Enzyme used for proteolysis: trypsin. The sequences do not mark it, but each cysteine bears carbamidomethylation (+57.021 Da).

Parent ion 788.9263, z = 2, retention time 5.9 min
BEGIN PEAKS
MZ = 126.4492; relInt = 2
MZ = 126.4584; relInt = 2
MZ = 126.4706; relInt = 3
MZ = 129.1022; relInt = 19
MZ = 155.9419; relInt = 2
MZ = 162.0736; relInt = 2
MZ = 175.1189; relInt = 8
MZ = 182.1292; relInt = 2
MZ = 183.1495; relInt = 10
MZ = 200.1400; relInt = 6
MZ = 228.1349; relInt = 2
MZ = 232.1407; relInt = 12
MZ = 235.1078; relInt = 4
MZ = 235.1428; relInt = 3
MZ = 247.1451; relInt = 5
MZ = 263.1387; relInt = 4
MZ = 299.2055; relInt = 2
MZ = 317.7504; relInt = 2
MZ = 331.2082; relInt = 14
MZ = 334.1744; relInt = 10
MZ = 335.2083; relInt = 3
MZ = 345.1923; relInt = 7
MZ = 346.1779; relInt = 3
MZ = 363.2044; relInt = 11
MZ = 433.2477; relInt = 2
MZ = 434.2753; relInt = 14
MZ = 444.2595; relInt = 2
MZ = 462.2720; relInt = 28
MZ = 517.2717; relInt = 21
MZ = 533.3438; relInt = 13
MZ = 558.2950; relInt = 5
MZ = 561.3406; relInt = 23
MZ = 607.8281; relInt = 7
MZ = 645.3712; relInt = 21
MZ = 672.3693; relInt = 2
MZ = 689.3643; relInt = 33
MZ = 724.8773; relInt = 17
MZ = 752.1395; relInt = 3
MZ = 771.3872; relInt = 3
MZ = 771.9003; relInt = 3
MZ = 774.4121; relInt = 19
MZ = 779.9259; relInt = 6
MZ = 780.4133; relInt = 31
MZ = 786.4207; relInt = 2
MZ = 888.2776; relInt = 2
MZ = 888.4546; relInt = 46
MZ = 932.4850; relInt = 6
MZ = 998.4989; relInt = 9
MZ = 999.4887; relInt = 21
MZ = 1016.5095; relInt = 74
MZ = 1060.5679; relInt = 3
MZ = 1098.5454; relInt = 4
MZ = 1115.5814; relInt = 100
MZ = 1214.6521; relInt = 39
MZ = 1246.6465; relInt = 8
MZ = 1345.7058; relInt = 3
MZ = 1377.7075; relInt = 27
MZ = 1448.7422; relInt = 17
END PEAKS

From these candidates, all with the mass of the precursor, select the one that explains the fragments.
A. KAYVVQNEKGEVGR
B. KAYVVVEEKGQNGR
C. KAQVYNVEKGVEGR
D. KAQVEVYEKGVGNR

KAYVVQNEKGEVGR (A). Matched b and y fragment ions: 24 for A, 17 for B, 13 for C and 7 for D.

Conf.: 0.99
What each peak is: 175.1189 = y1; 232.1407 = y2; 331.2082 = y3; 517.2717 = y5; 645.3712 = y6; 774.4121 = y7; 888.4546 = y8; 1016.5095 = y9; 1115.5814 = y10; 558.2950 = y10²⁺; 1214.6521 = y11; 607.8281 = y11²⁺; 1377.7075 = y12; 689.3643 = y12²⁺; 1448.7422 = y13; 724.8773 = y13²⁺; 200.1400 = b2; 363.2044 = b3; 462.2720 = b4; 561.3406 = b5; 932.4850 = b8; 1060.5679 = b9; 1246.6465 = b11; 1345.7058 = b12; 998.4989 = y9-H2O; 999.4887 = y9-NH3; 1098.5454 = y10-NH3; 182.1292 = b2-H2O; 345.1923 = b3-H2O; 346.1779 = b3-NH3; 444.2595 = b4-H2O; 672.3693 = b6-NH3; 786.4207 = b7-NH3; 335.2083 = a3; 434.2753 = a4; 533.3438 = a5; 779.9259 = precursor-H2O²⁺; 780.4133 = precursor-NH3²⁺; 228.1349 = internal VQ; 235.1078 = internal AY; 235.1428 = internal YV-CO; 263.1387 = internal YV; 334.1744 = internal AYV; 433.2477 = internal AYVV